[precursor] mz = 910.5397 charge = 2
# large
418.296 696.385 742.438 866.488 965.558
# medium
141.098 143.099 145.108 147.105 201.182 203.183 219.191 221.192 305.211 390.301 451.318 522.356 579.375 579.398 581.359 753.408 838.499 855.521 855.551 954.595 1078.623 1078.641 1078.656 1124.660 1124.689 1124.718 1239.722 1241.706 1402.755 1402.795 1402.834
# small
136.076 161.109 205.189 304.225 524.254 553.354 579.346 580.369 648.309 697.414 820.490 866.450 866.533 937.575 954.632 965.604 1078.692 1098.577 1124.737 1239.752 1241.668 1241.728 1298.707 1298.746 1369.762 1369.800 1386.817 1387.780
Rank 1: (itraq8)-IYDGLVIYGAK(itraq8)
Confidence in the match: very high, 99%
Also possible: none found
Modifications: an iTRAQ 8-plex tag on the N-terminus and an iTRAQ 8-plex tag on K11; Formula: C72[13C]14H138N18[15N]2O22; Theoretical neutral mass: 1819.0705 Da; Precursor error: -3.1 ppm; Share of listed intensity explained: 61%; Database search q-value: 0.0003; From protein: NDP-sugar synthase (TEU_08870, A0A097QVD8); Position in protein: 339-349; Observed mass: 1819.065 Da
What each peak is:
* 136.076 = Imm-Y
* 305.211 = tag ion
* 390.301 = a1
* 418.296 = b1
* 451.318 = y1
* 522.356 = y2
* 579.375 = y3
* 581.359 = b2
* 696.385 = b3
* 742.438 = y4
* 753.408 = b4
* 838.499 = y5-NH3
* 855.521 = y5
* 866.488 = b5
* 954.595 = y6
* 965.558 = b6
* 1078.641 = b7
* 1124.689 = y8
* 1239.722 = y9
* 1241.706 = b8
* 1369.762 = b10
* 1402.795 = y10

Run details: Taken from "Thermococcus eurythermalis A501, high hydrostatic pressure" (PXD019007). The sample derives from Thermococcus eurythermalis. Cells lysed in urea/thiourea/CHAPS, reduced, alkylated, acetone precipitated, trypsin digested, 8-plex iTRAQ labelled, pooled, SCX fractionated into 20 fractions; nano-LC C18 35 min gradient, TripleTOF 5600 IDA. Proteins were subjected to digestion with trypsin. These spectra were measured on TripleTOF 5600.